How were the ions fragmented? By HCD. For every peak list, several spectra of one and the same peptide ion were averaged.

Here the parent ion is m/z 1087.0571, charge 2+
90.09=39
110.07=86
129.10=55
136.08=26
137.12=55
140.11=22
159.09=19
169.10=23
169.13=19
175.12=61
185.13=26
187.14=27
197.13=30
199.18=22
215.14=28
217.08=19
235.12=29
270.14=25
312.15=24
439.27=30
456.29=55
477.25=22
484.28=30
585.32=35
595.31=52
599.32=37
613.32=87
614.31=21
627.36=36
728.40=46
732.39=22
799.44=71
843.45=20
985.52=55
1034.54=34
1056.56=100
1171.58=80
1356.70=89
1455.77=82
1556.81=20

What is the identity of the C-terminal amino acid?
It is arginine (R).

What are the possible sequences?
#1 LTDM(+57.02)VTVGKDAWATGNPALR (prob. 99%)

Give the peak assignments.
159.09: imm W; 169.10: PA internal; 175.12: y1; 185.13: AL internal; 187.14: a2; 197.13: b2-18; 215.14: b2; 217.08: TD internal; 312.15: b3-18; 439.27: y4-17; 456.29: y4; 627.36: y6; 728.40: y7; 799.44: y8; 985.52: y9; 1056.56: y10; 1171.58: y11; 1356.70: y13; 1455.77: y14; 1556.81: y15

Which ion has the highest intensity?
It is y10 at m/z 1056.56: the last 10 residues (AWATGNPALR), charge 1+.

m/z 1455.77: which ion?
m/z 1455.77 is y14: the last 14 residues (VGKDAWATGNPALR), charge 1+.

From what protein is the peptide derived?
D-alanyl-D-alanine carboxypeptidase DacC (dacC, P08506), residues 87 to 106.

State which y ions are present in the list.
y1, y4, y6, y7, y8, y9, y10, y11, y13, y14 and y15.